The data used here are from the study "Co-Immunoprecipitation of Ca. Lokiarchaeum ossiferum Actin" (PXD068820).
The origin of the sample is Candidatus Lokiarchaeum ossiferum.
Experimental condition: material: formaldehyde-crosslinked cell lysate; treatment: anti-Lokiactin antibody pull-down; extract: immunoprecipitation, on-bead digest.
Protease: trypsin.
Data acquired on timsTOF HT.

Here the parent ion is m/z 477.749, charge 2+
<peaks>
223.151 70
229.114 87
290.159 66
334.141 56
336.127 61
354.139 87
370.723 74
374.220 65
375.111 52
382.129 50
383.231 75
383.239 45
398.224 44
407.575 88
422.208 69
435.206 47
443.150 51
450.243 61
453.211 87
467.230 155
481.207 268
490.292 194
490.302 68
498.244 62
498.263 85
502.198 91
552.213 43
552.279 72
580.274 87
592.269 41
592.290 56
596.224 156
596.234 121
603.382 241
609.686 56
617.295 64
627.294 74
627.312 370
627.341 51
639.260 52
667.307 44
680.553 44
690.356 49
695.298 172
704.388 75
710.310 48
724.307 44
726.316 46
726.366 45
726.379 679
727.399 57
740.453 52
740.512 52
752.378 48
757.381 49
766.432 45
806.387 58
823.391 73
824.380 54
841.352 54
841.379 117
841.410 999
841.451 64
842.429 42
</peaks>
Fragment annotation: 383.239 = y3; 498.263 = y4; 627.312 = y5; 726.379 = y6; 841.410 = y7; 229.114 = b2; 823.391 = y7-H2O; 824.380 = y7-NH3; 481.207 = internal VEDH
Possible sequences: {"IDVEDHVK": "confident"}
Formula: C41H67N11O15
Monoisotopic mass: 953.4818 Da
Matched intensity: 40%
Bond coverage: 5 of 7
Protein match: Uncharacterized protein (NEF87_002545, A0ABY6HRX1)
Position in protein: 103-110
Species: Candidatus Lokiarchaeum